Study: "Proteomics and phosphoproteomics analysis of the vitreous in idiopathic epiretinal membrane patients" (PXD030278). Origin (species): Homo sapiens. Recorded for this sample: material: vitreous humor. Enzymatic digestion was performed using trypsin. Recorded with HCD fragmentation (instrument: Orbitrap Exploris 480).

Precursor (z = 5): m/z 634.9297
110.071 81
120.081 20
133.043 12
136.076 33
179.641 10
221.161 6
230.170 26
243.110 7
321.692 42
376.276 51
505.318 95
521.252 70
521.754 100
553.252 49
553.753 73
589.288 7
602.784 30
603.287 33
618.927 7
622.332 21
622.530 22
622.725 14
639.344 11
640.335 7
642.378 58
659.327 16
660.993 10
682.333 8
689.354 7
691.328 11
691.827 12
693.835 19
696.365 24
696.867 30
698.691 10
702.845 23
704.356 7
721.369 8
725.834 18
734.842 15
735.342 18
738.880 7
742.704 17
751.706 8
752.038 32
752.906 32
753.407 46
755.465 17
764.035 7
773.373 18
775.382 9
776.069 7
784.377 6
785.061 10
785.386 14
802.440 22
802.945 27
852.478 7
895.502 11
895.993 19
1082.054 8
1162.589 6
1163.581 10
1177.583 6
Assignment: unassigned
Observed mass: 3169.612 Da